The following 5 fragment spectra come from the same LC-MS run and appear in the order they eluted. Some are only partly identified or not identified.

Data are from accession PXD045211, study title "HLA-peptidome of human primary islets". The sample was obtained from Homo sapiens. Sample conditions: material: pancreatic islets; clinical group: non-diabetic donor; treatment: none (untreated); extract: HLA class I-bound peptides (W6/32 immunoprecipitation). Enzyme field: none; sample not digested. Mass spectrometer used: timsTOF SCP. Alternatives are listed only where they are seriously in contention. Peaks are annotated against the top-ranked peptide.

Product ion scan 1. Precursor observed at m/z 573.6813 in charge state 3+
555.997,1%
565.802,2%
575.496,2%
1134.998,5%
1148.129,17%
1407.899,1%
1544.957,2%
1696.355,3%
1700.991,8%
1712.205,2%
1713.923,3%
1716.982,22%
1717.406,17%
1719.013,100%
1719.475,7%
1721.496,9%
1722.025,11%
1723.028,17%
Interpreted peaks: no assignments
Possible sequences: unassigned

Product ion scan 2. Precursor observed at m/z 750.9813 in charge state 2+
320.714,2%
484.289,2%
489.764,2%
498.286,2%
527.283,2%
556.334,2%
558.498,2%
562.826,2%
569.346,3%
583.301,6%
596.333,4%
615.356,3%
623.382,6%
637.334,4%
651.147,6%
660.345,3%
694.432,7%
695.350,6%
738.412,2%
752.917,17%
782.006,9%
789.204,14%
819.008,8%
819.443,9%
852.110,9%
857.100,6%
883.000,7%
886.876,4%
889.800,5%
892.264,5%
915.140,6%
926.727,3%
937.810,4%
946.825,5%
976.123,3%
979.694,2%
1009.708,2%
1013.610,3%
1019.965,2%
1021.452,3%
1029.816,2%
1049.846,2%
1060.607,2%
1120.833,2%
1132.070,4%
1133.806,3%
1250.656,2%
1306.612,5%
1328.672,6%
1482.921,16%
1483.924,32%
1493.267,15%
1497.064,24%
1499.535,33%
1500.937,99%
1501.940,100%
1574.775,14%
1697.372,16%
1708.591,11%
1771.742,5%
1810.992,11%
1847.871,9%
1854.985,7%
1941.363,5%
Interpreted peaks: no assignments
Possible sequences: not identified

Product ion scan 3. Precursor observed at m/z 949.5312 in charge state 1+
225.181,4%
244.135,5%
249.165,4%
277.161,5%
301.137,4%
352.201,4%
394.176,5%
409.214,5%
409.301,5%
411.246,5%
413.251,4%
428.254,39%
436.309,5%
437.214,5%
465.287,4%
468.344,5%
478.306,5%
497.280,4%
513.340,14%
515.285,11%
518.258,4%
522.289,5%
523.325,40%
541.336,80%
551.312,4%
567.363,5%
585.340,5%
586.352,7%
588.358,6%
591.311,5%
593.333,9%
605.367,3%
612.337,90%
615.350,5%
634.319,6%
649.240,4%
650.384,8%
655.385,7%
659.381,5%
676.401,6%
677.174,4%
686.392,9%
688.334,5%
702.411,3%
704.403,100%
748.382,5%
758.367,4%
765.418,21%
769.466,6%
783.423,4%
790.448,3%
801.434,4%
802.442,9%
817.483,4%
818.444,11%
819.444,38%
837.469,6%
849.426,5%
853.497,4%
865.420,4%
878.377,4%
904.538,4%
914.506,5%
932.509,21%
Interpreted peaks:
704.403 b6
541.336 b5
523.325 b5-H2O
428.254 b4
819.444 y7-NH3
932.509 prec-NH3
765.418 y6
513.340 a5
818.444 b7
686.392 b6-H2O
650.384 y5
676.401 a6
277.161 internal IY
748.382 y6-NH3
244.135 internal DK
409.214 y3
522.289 y4
249.165 internal IY-CO
801.434 b7-NH3
790.448 a7
Possible sequences:
- IADKIYNL, 0.75
- LADKLYNL, 0.20

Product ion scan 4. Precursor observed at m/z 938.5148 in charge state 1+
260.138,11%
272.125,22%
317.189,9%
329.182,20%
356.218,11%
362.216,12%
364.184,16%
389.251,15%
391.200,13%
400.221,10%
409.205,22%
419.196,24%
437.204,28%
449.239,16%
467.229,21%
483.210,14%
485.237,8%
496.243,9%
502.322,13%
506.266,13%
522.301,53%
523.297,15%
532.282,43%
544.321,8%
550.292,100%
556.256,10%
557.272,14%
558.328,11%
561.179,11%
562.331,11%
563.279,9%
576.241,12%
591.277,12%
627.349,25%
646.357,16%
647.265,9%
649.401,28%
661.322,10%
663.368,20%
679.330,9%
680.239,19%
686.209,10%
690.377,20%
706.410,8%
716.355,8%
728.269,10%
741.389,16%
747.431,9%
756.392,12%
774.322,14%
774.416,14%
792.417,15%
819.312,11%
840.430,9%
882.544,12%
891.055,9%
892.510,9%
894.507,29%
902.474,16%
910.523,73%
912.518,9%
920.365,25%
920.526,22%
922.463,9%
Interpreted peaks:
550.292 b5
522.301 a5
532.282 b5-H2O
649.401 y5
437.204 b4
419.196 b4-H2O
920.526 prec-H2O
409.205 a4
663.368 b6
449.239 internal STFI
523.297 a5 isotope
792.417 b7
389.251 y3
774.416 b7-H2O
502.322 y4
356.218 internal IIE
Possible sequences:
- TSTFIIEK, 0.95

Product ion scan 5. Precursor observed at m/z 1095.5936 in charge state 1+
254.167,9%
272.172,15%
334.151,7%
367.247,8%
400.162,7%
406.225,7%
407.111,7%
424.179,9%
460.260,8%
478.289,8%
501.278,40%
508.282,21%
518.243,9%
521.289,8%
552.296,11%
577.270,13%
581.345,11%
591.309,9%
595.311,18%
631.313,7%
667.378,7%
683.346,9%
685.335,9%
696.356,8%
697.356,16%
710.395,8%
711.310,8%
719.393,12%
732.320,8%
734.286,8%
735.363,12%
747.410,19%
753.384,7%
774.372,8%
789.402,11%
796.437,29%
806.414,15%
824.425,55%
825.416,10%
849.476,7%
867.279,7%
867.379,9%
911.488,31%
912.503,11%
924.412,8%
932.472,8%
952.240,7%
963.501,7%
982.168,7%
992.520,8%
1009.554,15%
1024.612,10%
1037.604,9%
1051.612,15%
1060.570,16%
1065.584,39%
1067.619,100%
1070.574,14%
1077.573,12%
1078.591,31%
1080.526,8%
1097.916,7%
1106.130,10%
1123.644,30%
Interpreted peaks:
824.425 b9
501.278 y5
911.488 y9
796.437 y8-H2O
508.282 internal PPLAE
595.311 b6
272.172 y2
806.414 b9-H2O
1077.573 prec-H2O
735.363 b8-H2O
912.503 y9 isotope
825.416 b9 isotope
683.346 y7-H2O
696.356 b7
753.384 b8
Possible sequences:
- SPPLAETGAPR, 0.90